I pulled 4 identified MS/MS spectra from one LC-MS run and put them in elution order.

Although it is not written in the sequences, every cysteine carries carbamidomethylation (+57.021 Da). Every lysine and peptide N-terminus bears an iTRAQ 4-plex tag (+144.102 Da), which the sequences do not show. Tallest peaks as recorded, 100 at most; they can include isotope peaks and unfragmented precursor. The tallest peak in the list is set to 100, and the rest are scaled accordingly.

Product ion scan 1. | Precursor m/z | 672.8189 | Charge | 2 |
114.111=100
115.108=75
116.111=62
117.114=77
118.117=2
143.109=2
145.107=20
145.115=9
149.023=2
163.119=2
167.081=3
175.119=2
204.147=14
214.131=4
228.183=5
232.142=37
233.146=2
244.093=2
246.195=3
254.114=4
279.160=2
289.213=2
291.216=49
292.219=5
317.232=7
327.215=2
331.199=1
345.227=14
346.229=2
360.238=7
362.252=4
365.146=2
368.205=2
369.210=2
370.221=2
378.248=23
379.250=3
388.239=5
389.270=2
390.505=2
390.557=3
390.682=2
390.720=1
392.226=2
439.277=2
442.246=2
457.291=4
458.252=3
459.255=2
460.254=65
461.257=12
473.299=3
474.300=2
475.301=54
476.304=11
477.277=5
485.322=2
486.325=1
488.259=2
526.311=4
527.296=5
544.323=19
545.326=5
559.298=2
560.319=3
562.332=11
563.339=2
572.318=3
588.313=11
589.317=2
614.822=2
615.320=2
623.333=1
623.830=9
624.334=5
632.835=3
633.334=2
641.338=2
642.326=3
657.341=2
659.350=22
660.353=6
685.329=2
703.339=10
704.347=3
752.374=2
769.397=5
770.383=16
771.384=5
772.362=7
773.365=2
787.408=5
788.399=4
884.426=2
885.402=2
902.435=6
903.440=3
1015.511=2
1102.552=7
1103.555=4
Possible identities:
1. SLDQDS(ph)PSK	99%
Cleavages seen: 8 of 8
Peak assignments: [(114.111, "tag reporter"), (117.114, "tag reporter"), (115.108, "tag reporter"), (460.254, "b3"), (116.111, "tag reporter"), (475.301, "y3"), (291.216, "y1"), (232.142, "b1"), (378.248, "y2"), (659.350, "y5-H3PO4"), (544.323, "y4-H3PO4"), (204.147, "a1"), (345.227, "b2"), (461.257, "b3 M+1"), (476.304, "y3 M+1"), (588.313, "b4"), (703.339, "b5"), (623.830, "parent-H3PO4++"), (360.238, "y2-H2O"), (772.362, "b6-H3PO4"), (317.232, "a2"), (660.353, "y5-H3PO4 M+1"), (902.435, "y7-H3PO4"), (292.219, "y1 M+1"), (624.334, "parent-H3PO4++ M+1"), (787.408, "y6-H3PO4"), (545.326, "y4-H3PO4 M+1"), (457.291, "y3-H2O"), (903.440, "y7-H3PO4 M+1"), (379.250, "y2 M+1"), (560.319, "a4"), (704.347, "b5 M+1"), (118.117, "tag reporter M+1"), (327.215, "b2-H2O"), (233.146, "b1 M+1"), (442.246, "b3-H2O"), (589.317, "b4 M+1"), (773.365, "b6-H3PO4 M+1"), (244.093, "int(DQ)"), (685.329, "b5-H2O"), (346.229, "b2 M+1")]

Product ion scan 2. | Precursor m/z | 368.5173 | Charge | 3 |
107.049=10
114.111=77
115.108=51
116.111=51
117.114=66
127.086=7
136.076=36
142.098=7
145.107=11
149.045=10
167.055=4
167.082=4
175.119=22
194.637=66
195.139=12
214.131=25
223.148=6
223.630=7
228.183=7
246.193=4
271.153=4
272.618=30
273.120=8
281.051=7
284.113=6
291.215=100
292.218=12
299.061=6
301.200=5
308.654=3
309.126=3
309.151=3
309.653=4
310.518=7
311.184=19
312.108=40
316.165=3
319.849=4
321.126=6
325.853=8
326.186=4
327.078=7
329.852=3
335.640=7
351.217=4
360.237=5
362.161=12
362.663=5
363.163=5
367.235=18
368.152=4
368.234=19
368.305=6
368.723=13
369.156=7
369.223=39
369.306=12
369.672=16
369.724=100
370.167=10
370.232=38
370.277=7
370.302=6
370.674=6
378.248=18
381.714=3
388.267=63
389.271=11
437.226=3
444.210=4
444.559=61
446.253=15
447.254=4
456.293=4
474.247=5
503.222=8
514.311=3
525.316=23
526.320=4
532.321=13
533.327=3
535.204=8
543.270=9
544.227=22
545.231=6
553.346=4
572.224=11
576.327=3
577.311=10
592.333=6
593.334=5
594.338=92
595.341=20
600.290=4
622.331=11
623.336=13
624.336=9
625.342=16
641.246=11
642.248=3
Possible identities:
1. S(ph)PYSGPK	99%
Cleavages seen: 5 of 6
Peak assignments: [(291.215, "y1"), (114.111, "tag reporter"), (194.637, "y2++"), (117.114, "tag reporter"), (388.267, "y2"), (116.111, "tag reporter"), (115.108, "tag reporter"), (312.108, "b1"), (136.076, "Y immonium"), (544.227, "a3"), (311.184, "b2-H3PO4"), (532.321, "y4"), (195.139, "y2++ M+1"), (292.218, "y1 M+1"), (572.224, "b3"), (641.246, "b4-H2O"), (389.271, "y2 M+1"), (284.113, "a1"), (223.148, "y3++"), (545.231, "a3 M+1"), (474.247, "b3-H3PO4"), (514.311, "y4-H2O"), (533.327, "y4 M+1"), (642.248, "b4-H2O M+1")]

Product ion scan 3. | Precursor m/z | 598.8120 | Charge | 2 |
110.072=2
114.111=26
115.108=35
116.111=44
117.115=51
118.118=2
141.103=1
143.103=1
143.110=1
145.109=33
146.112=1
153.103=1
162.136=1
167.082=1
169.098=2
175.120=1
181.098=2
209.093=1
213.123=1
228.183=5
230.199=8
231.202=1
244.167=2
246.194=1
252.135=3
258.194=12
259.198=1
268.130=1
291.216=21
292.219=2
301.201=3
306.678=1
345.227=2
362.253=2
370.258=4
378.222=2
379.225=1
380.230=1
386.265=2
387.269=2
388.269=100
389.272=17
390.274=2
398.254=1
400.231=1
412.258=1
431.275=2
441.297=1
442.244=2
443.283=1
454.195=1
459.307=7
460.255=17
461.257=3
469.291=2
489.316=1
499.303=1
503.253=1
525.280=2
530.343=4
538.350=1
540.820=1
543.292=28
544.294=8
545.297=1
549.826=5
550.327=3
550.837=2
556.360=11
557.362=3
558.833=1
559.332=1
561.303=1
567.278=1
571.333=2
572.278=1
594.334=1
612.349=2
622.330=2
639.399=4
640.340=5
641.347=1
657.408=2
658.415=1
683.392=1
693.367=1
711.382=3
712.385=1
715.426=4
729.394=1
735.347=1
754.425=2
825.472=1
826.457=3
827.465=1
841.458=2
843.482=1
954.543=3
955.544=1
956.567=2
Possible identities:
1. LSDT(ph)PAPK	99%
Cleavages seen: 7 of 7
Peak assignments: [(388.269, "y2"), (117.115, "tag reporter"), (116.111, "tag reporter"), (115.108, "tag reporter"), (145.109, "intact tag"), (543.292, "b4-H3PO4"), (114.111, "tag reporter"), (291.216, "y1"), (460.255, "b3"), (389.272, "y2 M+1"), (258.194, "b1"), (556.360, "y4"), (230.199, "a1"), (544.294, "b4-H3PO4 M+1"), (459.307, "y3"), (640.340, "b5-H3PO4"), (549.826, "parent-H3PO4++"), (639.399, "y5-H3PO4"), (370.258, "y2-H2O"), (461.257, "b3 M+1"), (557.362, "y4 M+1"), (711.382, "b6-H3PO4"), (550.327, "parent-H3PO4++ M+1"), (442.244, "b3-H2O"), (292.219, "y1 M+1"), (345.227, "b2"), (754.425, "y6-H3PO4"), (169.098, "int(PA)"), (390.274, "y2 M+2"), (118.118, "tag reporter M+1"), (841.458, "y7-H3PO4"), (641.347, "b5-H3PO4 M+1"), (141.103, "int(PA-CO)"), (441.297, "y3-H2O"), (259.198, "b1 M+1"), (545.297, "b4-H3PO4 M+2"), (146.112, "intact tag M+1"), (712.385, "b6-H3PO4 M+1"), (538.350, "y4-H2O"), (231.202, "a1 M+1")]

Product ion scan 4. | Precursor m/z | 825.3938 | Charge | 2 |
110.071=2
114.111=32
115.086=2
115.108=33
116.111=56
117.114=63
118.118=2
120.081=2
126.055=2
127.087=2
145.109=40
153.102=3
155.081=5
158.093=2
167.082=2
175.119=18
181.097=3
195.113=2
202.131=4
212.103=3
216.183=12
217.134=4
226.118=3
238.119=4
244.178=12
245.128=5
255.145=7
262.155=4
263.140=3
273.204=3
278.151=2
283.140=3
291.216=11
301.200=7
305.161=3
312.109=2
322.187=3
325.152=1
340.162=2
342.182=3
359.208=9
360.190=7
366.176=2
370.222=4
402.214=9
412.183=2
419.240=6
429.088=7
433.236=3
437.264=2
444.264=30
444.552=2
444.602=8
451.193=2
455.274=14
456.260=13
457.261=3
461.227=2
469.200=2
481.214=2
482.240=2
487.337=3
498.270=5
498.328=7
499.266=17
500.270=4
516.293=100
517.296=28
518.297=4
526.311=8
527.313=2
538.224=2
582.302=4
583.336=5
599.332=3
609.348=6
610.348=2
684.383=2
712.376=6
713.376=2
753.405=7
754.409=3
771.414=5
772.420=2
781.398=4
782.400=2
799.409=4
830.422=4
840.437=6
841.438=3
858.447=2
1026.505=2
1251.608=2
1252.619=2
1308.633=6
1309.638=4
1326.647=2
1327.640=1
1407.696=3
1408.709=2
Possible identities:
1. VGPGAGESPGT(ph)PPFR	85%
2. VGPGAGES(ph)PGTPPFR	10%
Too few site-determining ions to place the modification firmly.
Cleavages seen: 11 of 14
Peak assignments for the first candidate: [(516.293, "y4"), (117.114, "tag reporter"), (116.111, "tag reporter"), (145.109, "intact tag"), (115.108, "tag reporter"), (114.111, "tag reporter"), (517.296, "y4 M+1"), (175.119, "y1"), (499.266, "y4-NH3"), (455.274, "b4"), (244.178, "b1"), (216.183, "a1"), (402.214, "y3-NH3"), (526.311, "b5"), (301.200, "b2"), (753.405, "y7-H3PO4"), (712.376, "b7"), (1308.633, "y14-H3PO4"), (419.240, "y3"), (840.437, "y8-H3PO4"), (771.414, "a8"), (583.336, "b6"), (155.081, "int(GP)"), (245.128, "int(PF)"), (1309.638, "y14-H3PO4 M+1"), (799.409, "b8"), (500.270, "y4-NH3 M+1"), (217.134, "int(PF-CO)"), (518.297, "y4 M+2"), (781.398, "b8-H2O"), (212.103, "int(GPG)"), (599.332, "y5-H3PO4"), (342.182, "int(PPF)"), (273.204, "a2"), (283.140, "int(GPGA)"), (841.438, "y8-H3PO4 M+1"), (322.187, "y2"), (226.118, "int(PGA)"), (754.409, "y7-H3PO4 M+1"), (305.161, "y2-NH3"), (120.081, "F immonium"), (684.383, "a7"), (527.313, "b5 M+1"), (158.093, "y1-NH3"), (118.118, "tag reporter M+1"), (713.376, "b7 M+1"), (412.183, "int(PGAGE)"), (1251.608, "y13-H3PO4"), (127.087, "int(GP-CO)"), (195.113, "int(PP)"), (1026.505, "y10-H3PO4"), (772.420, "a8 M+1"), (1252.619, "y13-H3PO4 M+1"), (437.264, "b4-H2O"), (782.400, "b8-H2O M+1")]

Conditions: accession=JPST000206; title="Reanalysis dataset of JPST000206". Sample: Homo sapiens. Quantitative phosphoproteomics comparing a metastatic clone of the colorectal cancer cell line HCT116 with its non-metastatic parent clone. Experimental condition: strain: HCT116; material: cells; extract: IMAC phosphopeptide enrichment; itraq mix: metastatic clone (116, 117) and non-metastatic parent clone (114, 115). Digestion enzyme: trypsin. Recorded on LTQ Orbitrap Velos.